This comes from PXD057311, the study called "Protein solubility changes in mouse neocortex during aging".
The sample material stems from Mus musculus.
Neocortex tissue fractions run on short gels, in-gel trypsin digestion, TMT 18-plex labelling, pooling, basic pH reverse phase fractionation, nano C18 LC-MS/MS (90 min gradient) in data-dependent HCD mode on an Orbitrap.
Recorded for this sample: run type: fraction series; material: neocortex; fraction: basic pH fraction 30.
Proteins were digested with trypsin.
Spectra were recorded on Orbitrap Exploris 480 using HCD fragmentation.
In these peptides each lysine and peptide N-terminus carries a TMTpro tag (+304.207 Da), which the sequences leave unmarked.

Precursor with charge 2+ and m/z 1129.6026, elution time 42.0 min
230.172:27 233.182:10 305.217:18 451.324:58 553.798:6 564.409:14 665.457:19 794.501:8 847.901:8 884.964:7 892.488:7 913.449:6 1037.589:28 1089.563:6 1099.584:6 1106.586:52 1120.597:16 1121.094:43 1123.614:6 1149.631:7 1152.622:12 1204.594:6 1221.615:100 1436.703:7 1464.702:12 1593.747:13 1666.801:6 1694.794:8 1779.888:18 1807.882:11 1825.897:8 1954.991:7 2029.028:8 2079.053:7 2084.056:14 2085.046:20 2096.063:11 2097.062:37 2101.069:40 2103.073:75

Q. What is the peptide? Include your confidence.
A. GETSGRVDDNEETIK (very strong)

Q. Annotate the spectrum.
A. 305.217 = intact tag; 451.324 = y1; 553.798 = b8++; 564.409 = y2; 665.457 = y3; 794.501 = y4; 847.901 = b13++; 892.488 = b6; 1037.589 = y6; 1089.563 = b8-NH3; 1106.586 = b8; 1120.597 = precursor-H2O++; 1121.094 = precursor-NH3++; 1152.622 = y7; 1204.594 = b9-NH3; 1221.615 = b9; 1436.703 = a11; 1464.702 = b11; 1593.747 = b12; 1666.801 = a13; 1694.794 = b13; 1779.888 = a14; 1807.882 = b14

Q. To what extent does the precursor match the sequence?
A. The calculated m/z equals 1129.5914; accordingly, the error equals +9.9 ppm.

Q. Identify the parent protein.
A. Adenylate kinase isoenzyme 1 (Ak1, Q9R0Y5), residues 133 to 147.